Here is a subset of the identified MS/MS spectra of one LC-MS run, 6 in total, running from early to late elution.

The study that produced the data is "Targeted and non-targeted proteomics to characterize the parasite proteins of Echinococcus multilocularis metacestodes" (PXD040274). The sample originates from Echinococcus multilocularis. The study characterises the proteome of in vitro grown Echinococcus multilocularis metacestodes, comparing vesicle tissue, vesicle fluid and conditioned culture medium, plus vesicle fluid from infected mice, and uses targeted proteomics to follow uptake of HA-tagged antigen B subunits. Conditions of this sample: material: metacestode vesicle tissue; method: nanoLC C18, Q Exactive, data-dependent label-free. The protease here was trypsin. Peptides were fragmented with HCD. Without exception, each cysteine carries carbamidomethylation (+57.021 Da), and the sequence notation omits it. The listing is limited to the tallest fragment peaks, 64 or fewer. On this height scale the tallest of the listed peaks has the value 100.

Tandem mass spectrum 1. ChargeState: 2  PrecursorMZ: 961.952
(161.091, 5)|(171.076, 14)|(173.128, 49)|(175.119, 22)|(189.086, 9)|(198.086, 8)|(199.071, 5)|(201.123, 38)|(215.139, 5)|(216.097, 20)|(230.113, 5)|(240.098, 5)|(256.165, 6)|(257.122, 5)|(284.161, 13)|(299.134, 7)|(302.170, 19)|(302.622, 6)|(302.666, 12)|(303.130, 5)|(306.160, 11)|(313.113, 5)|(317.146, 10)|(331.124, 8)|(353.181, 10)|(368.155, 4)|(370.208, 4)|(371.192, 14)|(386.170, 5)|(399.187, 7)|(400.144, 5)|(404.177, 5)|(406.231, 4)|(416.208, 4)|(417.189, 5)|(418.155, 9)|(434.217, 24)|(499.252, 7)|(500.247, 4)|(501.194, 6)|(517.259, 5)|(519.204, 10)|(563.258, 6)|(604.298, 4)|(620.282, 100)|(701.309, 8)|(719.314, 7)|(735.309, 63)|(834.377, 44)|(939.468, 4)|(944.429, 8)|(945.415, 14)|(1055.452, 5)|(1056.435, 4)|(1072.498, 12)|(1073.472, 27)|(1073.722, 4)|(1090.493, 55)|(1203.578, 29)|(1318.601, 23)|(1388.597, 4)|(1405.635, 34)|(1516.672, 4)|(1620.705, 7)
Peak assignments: 161.091 -> int. TS-CO | 171.076 -> int. TS-H2O | 173.128 -> a2 | 175.119 -> y1 | 189.086 -> int. TS | 198.086 -> int. SQ-H2O | 201.123 -> b2 | 215.139 -> int. LT | 216.097 -> int. SQ | 257.122 -> int. QQ | 284.161 -> b3-H2O | 299.134 -> int. TSQ-H2O | 302.170 -> b3 | 303.130 -> int. SQS | 306.160 -> y2 | 313.113 -> int. QSD-H2O | 317.146 -> int. TSQ | 331.124 -> int. QSD | 370.208 -> int. IQQ | 371.192 -> b4-H2O | 404.177 -> int. TSQS | 416.208 -> y3-H2O | 417.189 -> y3-NH3 | 418.155 -> int. SQSD | 434.217 -> y3 | 499.252 -> b5-H2O | 517.259 -> b5 | 563.258 -> y4 | 604.298 -> b6 | 620.282 -> y5 | 701.309 -> b7-H2O | 719.314 -> b7 | 735.309 -> y6 | 834.377 -> y7 | 944.429 -> y8-H2O | 945.415 -> y8-NH3 | 1073.472 -> y9-NH3 | 1090.493 -> y9 | 1203.578 -> y10 | 1318.601 -> y11 | 1388.597 -> y12-NH3 | 1405.635 -> y12 | 1516.672 -> y13-NH3
Leading candidate: SLTSQSDIQQVDGEQMR isolated at M+1 [99%]
Calculated monoisotopic mass: 1920.8847 Da; Intensity explained: 85%; Backbone bonds with an ion: 13 of 16; Protein's organism: Echinococcus multilocularis

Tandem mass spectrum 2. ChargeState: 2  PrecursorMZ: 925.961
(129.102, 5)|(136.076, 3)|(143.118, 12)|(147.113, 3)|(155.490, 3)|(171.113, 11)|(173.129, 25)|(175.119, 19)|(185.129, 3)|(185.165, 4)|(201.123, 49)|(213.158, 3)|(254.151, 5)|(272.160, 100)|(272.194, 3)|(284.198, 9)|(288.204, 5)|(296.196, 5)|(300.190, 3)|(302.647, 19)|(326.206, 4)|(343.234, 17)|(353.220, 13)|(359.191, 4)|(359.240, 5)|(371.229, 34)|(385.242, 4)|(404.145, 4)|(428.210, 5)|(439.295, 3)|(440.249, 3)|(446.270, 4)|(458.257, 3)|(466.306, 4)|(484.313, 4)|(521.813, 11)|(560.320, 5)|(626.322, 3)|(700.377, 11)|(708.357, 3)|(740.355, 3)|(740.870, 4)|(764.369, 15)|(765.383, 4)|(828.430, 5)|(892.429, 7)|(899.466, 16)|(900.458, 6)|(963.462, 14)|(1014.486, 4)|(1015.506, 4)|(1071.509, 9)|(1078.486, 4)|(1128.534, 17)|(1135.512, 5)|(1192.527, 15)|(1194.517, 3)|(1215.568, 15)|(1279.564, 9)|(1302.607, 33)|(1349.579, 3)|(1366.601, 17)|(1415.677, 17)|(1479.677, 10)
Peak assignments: 143.118 -> int. AV-CO | 171.113 -> int. AV | 173.129 -> a2 | 175.119 -> y1 | 185.129 -> int. IA | 185.165 -> int. VL-CO | 201.123 -> b2 | 213.158 -> int. VL | 254.151 -> b3-H2O | 272.160 -> b3 | 284.198 -> int. IAV | 288.204 -> y2 | 300.190 -> int. VLS | 343.234 -> a4 | 353.220 -> b4-H2O | 359.240 -> y3 | 371.229 -> b4 | 446.270 -> y4 | 466.306 -> b5-H2O | 484.313 -> b5 | 560.320 -> y5 | 700.377 -> y7-CH4SO | 740.355 -> y15++ | 764.369 -> y7 | 828.430 -> y8-CH4SO | 892.429 -> y8 | 899.466 -> y9-CH4SO | 963.462 -> y9 | 1078.486 -> y10 | 1128.534 -> y12-CH4SO | 1135.512 -> y11 | 1192.527 -> y12 | 1215.568 -> y13-CH4SO | 1279.564 -> y13 | 1302.607 -> y14-CH4SO | 1349.579 -> y14-NH3 | 1366.601 -> y14 | 1415.677 -> y15-CH4SO | 1479.677 -> y15
Leading candidate: SIAVLSSGGDAQGM(+15.99)NSAIR isolated at M+1 [99%]
Calculated monoisotopic mass: 1848.9000 Da; Intensity explained: 82%; Backbone bonds with an ion: 16 of 18; Protein's organism: Echinococcus multilocularis

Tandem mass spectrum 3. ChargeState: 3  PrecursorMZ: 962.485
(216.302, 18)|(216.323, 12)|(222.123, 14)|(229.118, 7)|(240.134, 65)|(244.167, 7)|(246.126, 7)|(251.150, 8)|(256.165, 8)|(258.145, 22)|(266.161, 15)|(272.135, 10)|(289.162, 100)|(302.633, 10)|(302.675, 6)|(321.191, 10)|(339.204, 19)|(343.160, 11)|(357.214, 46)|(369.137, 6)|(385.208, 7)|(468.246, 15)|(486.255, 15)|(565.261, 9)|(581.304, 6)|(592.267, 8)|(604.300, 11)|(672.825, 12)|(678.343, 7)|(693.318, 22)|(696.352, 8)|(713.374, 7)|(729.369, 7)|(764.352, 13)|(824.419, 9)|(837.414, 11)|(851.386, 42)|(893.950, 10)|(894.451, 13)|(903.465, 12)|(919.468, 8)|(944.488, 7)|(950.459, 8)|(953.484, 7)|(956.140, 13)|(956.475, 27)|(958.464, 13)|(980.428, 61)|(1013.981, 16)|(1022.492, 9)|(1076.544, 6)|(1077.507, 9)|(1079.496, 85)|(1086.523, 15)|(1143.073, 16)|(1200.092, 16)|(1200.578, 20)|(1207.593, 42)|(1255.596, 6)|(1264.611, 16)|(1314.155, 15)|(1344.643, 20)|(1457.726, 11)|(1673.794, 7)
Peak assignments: 229.118 -> int. VE | 240.134 -> b2-H2O | 251.150 -> int. LH | 258.145 -> b2 | 266.161 -> int. HK | 272.135 -> y2-NH3 | 289.162 -> y2 | 339.204 -> b3-H2O | 343.160 -> int. VEN | 357.214 -> b3 | 468.246 -> b4-H2O | 486.255 -> b4 | 592.267 -> y5 | 604.300 -> y11++ | 672.825 -> y12++ | 693.318 -> y6 | 696.352 -> b6-NH3 | 713.374 -> b6 | 729.369 -> y13++ | 764.352 -> y7 | 824.419 -> b7-NH3 | 837.414 -> y15++ | 851.386 -> y8 | 893.950 -> y16++ | 894.451 -> y16++ isotope | 903.465 -> b15++ | 944.488 -> b16-NH3++ | 956.140 -> prec-H2O+++ | 956.475 -> prec-NH3+++ | 958.464 -> y17++ | 980.428 -> y9 | 1013.981 -> y18-NH3++ | 1022.492 -> y18++ | 1077.507 -> y19-H2O++ | 1079.496 -> y10 | 1086.523 -> y19++ | 1143.073 -> y20++ | 1200.092 -> y21++ | 1207.593 -> y11 | 1255.596 -> y22-H2O++ | 1264.611 -> y22++ | 1314.155 -> y23++ | 1344.643 -> y12 | 1457.726 -> y13 | 1673.794 -> y15
Leading candidate: EKVENLQQELSELHKVESATSTDNR isolated at M+1 [99%]
Calculated monoisotopic mass: 2883.4210 Da; Intensity explained: 84%; Backbone bonds with an ion: 19 of 24; Protein's organism: Echinococcus multilocularis

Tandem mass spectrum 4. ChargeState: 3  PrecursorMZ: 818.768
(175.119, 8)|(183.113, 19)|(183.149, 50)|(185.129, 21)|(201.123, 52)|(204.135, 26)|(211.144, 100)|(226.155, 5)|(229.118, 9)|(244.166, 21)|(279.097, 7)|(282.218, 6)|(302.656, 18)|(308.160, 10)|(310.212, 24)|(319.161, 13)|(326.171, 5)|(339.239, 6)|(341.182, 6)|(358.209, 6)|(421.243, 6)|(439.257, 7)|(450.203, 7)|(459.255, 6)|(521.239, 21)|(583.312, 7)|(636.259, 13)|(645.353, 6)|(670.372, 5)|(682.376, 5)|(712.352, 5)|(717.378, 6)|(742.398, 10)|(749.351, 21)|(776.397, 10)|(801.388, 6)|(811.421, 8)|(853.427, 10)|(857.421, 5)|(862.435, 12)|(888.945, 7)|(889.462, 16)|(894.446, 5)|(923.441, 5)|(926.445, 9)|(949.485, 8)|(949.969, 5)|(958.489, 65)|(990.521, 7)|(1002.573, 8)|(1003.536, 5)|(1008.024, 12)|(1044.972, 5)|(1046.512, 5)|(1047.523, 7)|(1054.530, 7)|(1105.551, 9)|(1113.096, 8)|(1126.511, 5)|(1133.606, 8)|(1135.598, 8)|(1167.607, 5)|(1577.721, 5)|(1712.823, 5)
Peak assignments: 183.149 -> int. PL-CO | 201.123 -> a2 | 204.135 -> y2 | 211.144 -> int. PL | 229.118 -> b2 | 308.160 -> b3-H2O | 310.212 -> int. VPL | 319.161 -> y3 | 326.171 -> b3 | 339.239 -> int. PLK | 421.243 -> b4-H2O | 439.257 -> b4 | 450.203 -> y4 | 521.239 -> y5 | 583.312 -> int. PLKED | 636.259 -> y6 | 712.352 -> int. PLKEDE | 742.398 -> y20+++ | 749.351 -> y7 | 853.427 -> y15++ | 862.435 -> y8 | 949.485 -> y17-H2O++ | 949.969 -> y17-NH3++ | 958.489 -> y17++ | 990.521 -> y9 | 1008.024 -> y18++ | 1105.551 -> y10 | 1113.096 -> y20++ | 1577.721 -> y14
Leading candidate: EVPLVPLKEDEVDKIIDAMDGK isolated at M+1 [99%]
Calculated monoisotopic mass: 2452.2771 Da; Intensity explained: 66%; Backbone bonds with an ion: 15 of 21; Protein's organism: Echinococcus multilocularis

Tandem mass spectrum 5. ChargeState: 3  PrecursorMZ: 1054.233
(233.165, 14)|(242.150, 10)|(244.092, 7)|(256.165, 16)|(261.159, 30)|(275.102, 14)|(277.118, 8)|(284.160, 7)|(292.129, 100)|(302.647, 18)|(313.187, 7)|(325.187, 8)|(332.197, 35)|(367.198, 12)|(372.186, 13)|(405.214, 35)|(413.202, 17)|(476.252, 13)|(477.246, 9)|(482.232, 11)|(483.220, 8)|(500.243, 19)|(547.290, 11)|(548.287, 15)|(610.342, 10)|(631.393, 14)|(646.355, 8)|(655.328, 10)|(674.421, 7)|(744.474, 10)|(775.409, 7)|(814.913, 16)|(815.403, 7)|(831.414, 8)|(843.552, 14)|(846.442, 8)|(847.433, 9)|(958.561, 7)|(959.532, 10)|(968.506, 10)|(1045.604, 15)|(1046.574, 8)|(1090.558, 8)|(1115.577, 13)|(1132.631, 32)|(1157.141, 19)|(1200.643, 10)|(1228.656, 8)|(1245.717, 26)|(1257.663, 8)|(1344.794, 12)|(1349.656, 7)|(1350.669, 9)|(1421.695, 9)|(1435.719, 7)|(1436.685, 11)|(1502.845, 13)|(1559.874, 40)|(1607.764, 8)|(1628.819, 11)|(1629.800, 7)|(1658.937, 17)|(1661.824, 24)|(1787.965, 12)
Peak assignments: 242.150 -> int. QL | 256.165 -> int. LAA | 275.102 -> b2-NH3 | 284.160 -> int. PSV | 292.129 -> b2 | 313.187 -> int. QLA | 372.186 -> int. AVNS | 405.214 -> b3 | 413.202 -> int. PSVE | 476.252 -> b4 | 547.290 -> b5 | 631.393 -> y5 | 646.355 -> b6 | 655.328 -> int. PSVEIE | 744.474 -> y6 | 843.552 -> y7 | 847.433 -> b8 | 958.561 -> y8 | 1045.604 -> y9 | 1132.631 -> y10 | 1157.141 -> y22++ | 1200.643 -> y23++ | 1245.717 -> y11 | 1257.663 -> y24++ | 1344.794 -> y12 | 1502.845 -> y14 | 1559.874 -> y15 | 1658.937 -> y16 | 1787.965 -> y17
Leading candidate: YQLAAVNSPSVEIEVGGTVLSSDVITNLKR isolated at M+1 [98%]
Calculated monoisotopic mass: 3158.6823 Da; Intensity explained: 56%; Backbone bonds with an ion: 19 of 29; Protein's organism: Echinococcus multilocularis

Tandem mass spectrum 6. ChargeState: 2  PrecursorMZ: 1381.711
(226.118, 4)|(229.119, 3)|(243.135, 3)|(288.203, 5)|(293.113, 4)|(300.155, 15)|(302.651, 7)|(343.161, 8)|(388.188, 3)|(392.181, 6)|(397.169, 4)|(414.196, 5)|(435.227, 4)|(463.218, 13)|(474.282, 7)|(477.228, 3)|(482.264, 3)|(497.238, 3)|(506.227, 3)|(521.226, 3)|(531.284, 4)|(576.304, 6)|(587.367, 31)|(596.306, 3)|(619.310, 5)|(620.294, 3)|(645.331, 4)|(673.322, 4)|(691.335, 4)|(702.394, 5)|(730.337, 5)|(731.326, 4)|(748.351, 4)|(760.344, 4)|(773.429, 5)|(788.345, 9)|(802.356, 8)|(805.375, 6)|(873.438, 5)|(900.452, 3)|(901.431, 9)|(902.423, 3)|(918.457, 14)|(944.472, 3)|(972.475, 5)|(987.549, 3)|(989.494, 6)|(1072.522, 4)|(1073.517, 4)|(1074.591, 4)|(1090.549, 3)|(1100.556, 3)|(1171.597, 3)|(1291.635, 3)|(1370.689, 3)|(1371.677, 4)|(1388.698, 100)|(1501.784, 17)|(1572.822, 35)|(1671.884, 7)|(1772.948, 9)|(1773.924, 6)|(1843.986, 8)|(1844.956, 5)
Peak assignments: 229.119 -> int. VE | 288.203 -> y2 | 293.113 -> int. EY | 300.155 -> b3 | 343.161 -> int. IDN | 392.181 -> int. VEY | 414.196 -> int. DNLA | 435.227 -> a4 | 463.218 -> b4 | 474.282 -> y3 | 506.227 -> int. YIDN | 521.226 -> int. EYID | 576.304 -> b5 | 587.367 -> y4 | 673.322 -> b6-H2O | 691.335 -> b6 | 702.394 -> y5 | 773.429 -> y6 | 788.345 -> b7-NH3 | 805.375 -> b7 | 900.452 -> b8-H2O | 901.431 -> b8-NH3 | 918.457 -> b8 | 972.475 -> b9-NH3 | 987.549 -> y8 | 989.494 -> b9 | 1072.522 -> b10-H2O | 1073.517 -> b10-NH3 | 1074.591 -> y9 | 1090.549 -> b10 | 1171.597 -> b11-H2O | 1291.635 -> y11 | 1370.689 -> y12-H2O | 1371.677 -> y12-NH3 | 1388.698 -> y12 | 1501.784 -> y13 | 1572.822 -> y14 | 1671.884 -> y15 | 1772.948 -> y16 | 1843.986 -> y17
Leading candidate: AVEYIDNLATVALPGCSTLADLWLR isolated at M+1 [99%]
Calculated monoisotopic mass: 2760.4157 Da; Intensity explained: 80%; Backbone bonds with an ion: 19 of 24; Protein's organism: Echinococcus multilocularis